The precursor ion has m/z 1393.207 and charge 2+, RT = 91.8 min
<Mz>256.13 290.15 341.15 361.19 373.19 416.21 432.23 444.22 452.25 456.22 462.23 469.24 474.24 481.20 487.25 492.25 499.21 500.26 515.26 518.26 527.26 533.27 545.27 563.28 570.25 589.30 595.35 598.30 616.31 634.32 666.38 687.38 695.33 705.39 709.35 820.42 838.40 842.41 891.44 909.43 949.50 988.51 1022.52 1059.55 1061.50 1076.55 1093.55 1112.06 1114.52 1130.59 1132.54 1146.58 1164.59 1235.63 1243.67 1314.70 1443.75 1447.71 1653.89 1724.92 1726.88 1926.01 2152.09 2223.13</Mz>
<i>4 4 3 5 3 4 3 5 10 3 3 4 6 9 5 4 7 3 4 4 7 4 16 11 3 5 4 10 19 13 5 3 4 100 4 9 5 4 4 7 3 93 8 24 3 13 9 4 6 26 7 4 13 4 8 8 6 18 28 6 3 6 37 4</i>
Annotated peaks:
| m/z | ion |
|---|---|
| 452.25 | y4 |
| 705.39 | y7 +PGV |
| 820.42 | y8 +D |
| 988.51 | y10 +PA |
| 1059.55 | y11 +A |
| 1130.59 | y12 +A |
| 1243.67 | y13 +I |
| 1314.70 | y14 +A |
| 1443.75 | y15 +E |
| 1653.89 | y17 +PI |
| 1724.92 | y18 +A |
| 1926.01 | y21 +GGS |
| 2152.09 | y23 +PE |
| 1076.55 | y23²⁺ |
| 2223.13 | y24 +A |
| 1112.06 | y24²⁺ |
| 492.25 | b5 |
| 563.28 | b6 +A |
| 634.32 | b7 +A |
| 1061.50 | b12 |
| 1132.54 | b13 +A |
| 687.38 | y7-H2O |
| 256.13 | b3-H2O |
| 474.24 | b5-H2O |
| 545.27 | b6-H2O |
| 616.31 | b7-H2O |
| 842.41 | b9-H2O |
| 1114.52 | b13-H2O |
| 290.15 | int. AFA |
| 341.15 | int. PEGG |
| 361.19 | int. AFAA |
| 499.21 | int. PEGGSA |
| 595.35 | int. PIEAIA |
Proposed peptide: TTAFAAAPEGGSAPIEAIAAPADPGVSAFK (confidence 0.99)
Molecular formula: C125H193N31O41; Calculated mass: 2784.3970 Da; Intensity explained: 74%; Backbone bonds with an ion: 15 of 29; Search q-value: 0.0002

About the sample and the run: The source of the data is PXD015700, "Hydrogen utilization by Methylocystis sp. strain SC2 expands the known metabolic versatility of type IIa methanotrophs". Material from Methylocystis hydrogenophila was analysed. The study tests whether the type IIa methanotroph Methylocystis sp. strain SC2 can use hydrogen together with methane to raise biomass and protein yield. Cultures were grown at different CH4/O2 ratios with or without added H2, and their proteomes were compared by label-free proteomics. Conditions of this sample: strain: SC2; material: cells. Proteins were subjected to digestion with trypsin. For these measurements the instrument was Q Exactive.